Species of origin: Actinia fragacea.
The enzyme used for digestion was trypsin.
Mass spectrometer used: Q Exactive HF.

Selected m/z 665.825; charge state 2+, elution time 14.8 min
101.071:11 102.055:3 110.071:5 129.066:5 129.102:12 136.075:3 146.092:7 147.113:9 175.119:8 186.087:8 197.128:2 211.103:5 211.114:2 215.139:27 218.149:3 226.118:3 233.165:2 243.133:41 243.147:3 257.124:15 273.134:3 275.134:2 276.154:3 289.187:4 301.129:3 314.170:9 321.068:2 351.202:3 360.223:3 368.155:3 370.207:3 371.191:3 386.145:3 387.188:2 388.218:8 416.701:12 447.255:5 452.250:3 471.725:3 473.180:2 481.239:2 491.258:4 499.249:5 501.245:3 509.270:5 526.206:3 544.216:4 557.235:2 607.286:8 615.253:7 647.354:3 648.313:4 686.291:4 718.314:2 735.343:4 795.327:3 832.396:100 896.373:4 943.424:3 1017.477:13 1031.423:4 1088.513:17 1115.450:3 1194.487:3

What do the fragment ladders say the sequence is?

The 2+ precursor at m/z 665.825 corresponds to a neutral mass of 1329.635 Da.

y series (read from the C-terminus; start 19.018, water plus a proton):
y1 147.113: +128.095 = K
y2 218.149: +71.036 = A
y3 289.187: +71.038 = A
y4 360.223: +71.036 = A
y5 447.255: +87.032 = S
y6 607.286: +160.031 = C(+57.02)
y7 735.343: +128.057 = Q
y8 832.396: +97.053 = P
y10 1017.477: +185.081 = possibly A + N, or G + Q
y11 1088.513: +71.036 = A
MH+ exceeds the last y ion by 242.13, corresponding to possibly E + L/I, or K + N

Series: b; read from: N-terminus; start: a proton (1.007):
b2 243.133: +242.126 = possibly E + L/I, or K + N
b3 314.170: +71.037 = A
b4 371.191: +57.021 = G
b5 499.249: +128.058 = Q

Combined: <242.126>AGQPQC[Carbamidomethyl]SAAAK. These steps give only the mass of each gap.

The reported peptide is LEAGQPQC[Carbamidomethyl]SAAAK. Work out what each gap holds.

The gap of 242.126 is LE, calculated 242.127.
The peptide's calculated mass is 1329.635 Da.

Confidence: 0.99
Fragment ions: Q immonium 101.07 | E immonium 102.06 | int. AG 129.07 | y1-H2O 129.10 | y1 147.11 | int. GQ 186.09 | a2 215.14 | y2 218.15 | int. QP 226.12 | b2 243.13 | int. AGQ 257.12 | y3 289.19 | b3 314.17 | y4 360.22 | b4 371.19 | y8^2 416.70 | y5 447.26 | y9-H2O^2 471.73 | int. PQC[Carbamidomethyl]S 473.18 | b5-H2O 481.24 | b5 499.25 | int. PQC[Carbamidomethyl]SA 544.22 | y6 607.29 | int. PQC[Carbamidomethyl]SAA 615.25 | y7-NH3 718.31 | y7 735.34 | y8 832.40 | y9-NH3 943.42 | y10 1017.48 | y11 1088.51